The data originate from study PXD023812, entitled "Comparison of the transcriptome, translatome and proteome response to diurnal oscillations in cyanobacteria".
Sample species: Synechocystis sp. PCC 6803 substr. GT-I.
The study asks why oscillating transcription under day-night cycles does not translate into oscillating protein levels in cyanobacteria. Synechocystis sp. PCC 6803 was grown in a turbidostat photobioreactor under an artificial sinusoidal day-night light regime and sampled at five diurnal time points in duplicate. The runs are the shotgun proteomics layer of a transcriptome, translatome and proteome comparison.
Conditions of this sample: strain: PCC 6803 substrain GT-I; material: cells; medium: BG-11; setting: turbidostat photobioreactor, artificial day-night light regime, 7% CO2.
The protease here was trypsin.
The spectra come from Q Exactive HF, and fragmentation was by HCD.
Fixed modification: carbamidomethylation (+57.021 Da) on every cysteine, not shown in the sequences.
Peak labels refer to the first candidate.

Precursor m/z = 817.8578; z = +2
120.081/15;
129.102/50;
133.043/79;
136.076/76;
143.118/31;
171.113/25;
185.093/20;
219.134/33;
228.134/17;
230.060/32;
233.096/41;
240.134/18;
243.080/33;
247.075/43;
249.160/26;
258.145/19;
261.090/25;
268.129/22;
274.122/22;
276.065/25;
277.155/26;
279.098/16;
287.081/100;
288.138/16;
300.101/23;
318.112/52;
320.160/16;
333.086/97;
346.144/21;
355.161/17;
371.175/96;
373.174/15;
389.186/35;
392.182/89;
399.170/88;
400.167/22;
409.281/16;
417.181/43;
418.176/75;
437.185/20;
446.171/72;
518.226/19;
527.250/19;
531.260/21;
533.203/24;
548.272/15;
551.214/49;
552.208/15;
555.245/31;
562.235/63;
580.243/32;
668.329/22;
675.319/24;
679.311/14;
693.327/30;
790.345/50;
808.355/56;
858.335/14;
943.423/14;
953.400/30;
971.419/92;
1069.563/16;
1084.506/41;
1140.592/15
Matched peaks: 333.086 (internal CS[+27.9949]G), 971.419 (b8), 392.182 (internal YLD), 399.170 (b4-H2O), 133.043 (imm. C(cam)), 136.076 (imm. Y), 446.171 (internal ICS[+27.9949]G), 562.235 (b5-H2O), 808.355 (b7), 318.112 (b3), 790.345 (b7-H2O), 551.214 (y5), 417.181 (b4), 1084.506 (b9), 233.096 (a2), 389.186 (a4), 219.134 (y2), 243.080 (b2-H2O), 580.243 (b5), 143.118 (internal GL-CO), 555.245 (internal YLDY), 693.327 (b6), 953.400 (b8-H2O), 277.155 (internal YL), 249.160 (internal YL-CO), 261.090 (b2), 171.113 (internal GL), 276.065 (internal CS[+27.9949]), 533.203 (y5-H2O), 675.319 (b6-H2O), 300.101 (b3-H2O), 274.122 (internal IC), 437.185 (internal YIC), 258.145 (y3-H2O), 288.138 (internal MGV), 279.098 (internal DY), 320.160 (internal GVY), 373.174 (y4-H2O), 943.423 (a8)
Candidate sequences:
1. EMGVYLDYICS[+27.9949]GLS (85%)
Mods: formylation on S11
Error: +0.4 ppm
Share of listed intensity explained: 68%
Bond coverage: 9 of 13
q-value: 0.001
Species: Synechocystis sp.
Measured neutral mass: 1633.701 Da
Order not shown by the fragments: E1-M2, C10-G12, L13-S14